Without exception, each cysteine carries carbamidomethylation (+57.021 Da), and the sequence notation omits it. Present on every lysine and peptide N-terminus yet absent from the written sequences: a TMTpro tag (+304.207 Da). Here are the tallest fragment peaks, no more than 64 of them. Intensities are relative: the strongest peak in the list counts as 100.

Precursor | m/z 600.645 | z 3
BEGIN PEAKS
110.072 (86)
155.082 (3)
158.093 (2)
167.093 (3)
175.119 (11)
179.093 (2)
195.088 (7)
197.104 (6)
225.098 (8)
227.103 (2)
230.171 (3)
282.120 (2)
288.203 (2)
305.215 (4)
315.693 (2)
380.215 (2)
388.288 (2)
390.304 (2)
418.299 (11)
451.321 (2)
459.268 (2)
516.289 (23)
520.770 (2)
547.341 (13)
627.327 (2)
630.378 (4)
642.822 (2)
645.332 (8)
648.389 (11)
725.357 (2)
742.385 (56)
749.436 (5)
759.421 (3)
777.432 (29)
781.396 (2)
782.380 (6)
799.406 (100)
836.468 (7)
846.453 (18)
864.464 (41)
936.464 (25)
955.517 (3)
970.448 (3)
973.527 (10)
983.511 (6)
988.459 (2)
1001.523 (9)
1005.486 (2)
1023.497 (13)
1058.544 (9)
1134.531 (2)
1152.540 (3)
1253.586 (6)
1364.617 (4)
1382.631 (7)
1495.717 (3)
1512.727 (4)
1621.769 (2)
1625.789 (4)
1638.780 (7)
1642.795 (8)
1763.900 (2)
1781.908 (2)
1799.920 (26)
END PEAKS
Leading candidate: LETESHGPEGGNLR (firm, 99%)
Molecular formula: C69[13C]7H123N21[15N]2O27
Theoretical neutral mass: 1798.9134 Da
Protein match: Small VCP/p97-interacting protein (SVIP, A0A9F2R5X2)
Neutral mass: 1798.913 Da
Peak assignments:
- y8, 799.406
- Imm-H, 110.072
- y7, 742.385
- b5, 864.464
- b4, 777.432
- parent, 1799.920
- y9, 936.464
- y5, 516.289
- b5-H2O, 846.453
- b2, 547.341
- y10, 1023.497
- y1, 175.119
- b3, 648.389
- b1, 418.299
- a6, 973.527
- b7, 1058.544
- b6, 1001.523
- y6, 645.332
- internal SH, 225.098
- internal HG, 195.088
- y13, 1382.631
- a5, 836.468
- y8-NH3, 782.380
- internal SH-CO, 197.104
- b6-H2O, 983.511
- y12, 1253.586
- a4, 749.436
- b12, 1512.727
- intact tag, 305.215
- b3-H2O, 630.378
- y13-H2O, 1364.617
- b4-H2O, 759.421
- internal HG-CO, 167.093
- y11, 1152.540
- internal GP, 155.082
- a1, 390.304
- y7-NH3, 725.357
- y11-H2O, 1134.531
- y10-H2O, 1005.486
- y1-NH3, 158.093
- y2, 288.203
- y6-H2O, 627.327
- y4, 459.268
- b7-H2O²⁺, 520.770
- internal PE, 227.103
- b9²⁺, 642.822
- y8-H2O, 781.396
- internal SHG, 282.120

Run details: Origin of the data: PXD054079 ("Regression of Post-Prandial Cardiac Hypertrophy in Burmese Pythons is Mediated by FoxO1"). The sample under study is from Python bivittatus. Sample conditions: material: heart ventricle tissue; mixed: pooled feeding timepoints (TMT multiplex). Proteolysis: trypsin. Source instrument: Q Exactive HF-X. The software merged each recognised isotope cluster into one peak at charge 1.